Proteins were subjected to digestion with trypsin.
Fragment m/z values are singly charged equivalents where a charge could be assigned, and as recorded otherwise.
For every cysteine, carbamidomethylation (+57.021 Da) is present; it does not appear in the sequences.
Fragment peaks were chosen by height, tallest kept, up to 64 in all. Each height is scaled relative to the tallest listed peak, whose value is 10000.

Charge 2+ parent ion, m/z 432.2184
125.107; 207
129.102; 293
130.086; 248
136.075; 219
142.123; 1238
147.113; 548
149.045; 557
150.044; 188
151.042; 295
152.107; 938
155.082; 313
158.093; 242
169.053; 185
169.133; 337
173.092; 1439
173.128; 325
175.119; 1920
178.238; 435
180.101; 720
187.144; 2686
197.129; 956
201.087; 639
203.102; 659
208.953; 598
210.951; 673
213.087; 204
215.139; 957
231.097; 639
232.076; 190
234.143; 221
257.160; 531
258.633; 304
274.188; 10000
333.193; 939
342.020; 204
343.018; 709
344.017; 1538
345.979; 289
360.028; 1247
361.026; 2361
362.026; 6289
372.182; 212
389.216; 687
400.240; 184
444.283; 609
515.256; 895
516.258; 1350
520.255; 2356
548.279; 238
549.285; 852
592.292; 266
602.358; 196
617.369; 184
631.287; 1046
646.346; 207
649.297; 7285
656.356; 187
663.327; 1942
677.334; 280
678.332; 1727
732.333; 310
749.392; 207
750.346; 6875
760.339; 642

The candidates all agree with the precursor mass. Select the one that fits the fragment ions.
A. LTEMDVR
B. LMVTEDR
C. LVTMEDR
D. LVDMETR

A = LTEMDVR. How many b and y ions does each candidate match? 7 for A, 2 for B, 2 for C and 2 for D.

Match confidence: secure
What each peak is:
| m/z | ion |
|---|---|
| 274.188 | y2 |
| 649.297 | y5 |
| 750.346 | y6 |
| 187.144 | a2 |
| 520.255 | y4 |
| 175.119 | y1 |
| 631.287 | y5-H2O |
| 215.139 | b2 |
| 197.129 | b2-H2O |
| 389.216 | y3 |
| 203.102 | int. TE-CO |
| 231.097 | int. TE |
| 257.160 | y2-NH3 |
| 732.333 | y6-H2O |
| 158.093 | y1-NH3 |
| 213.087 | int. TE-H2O |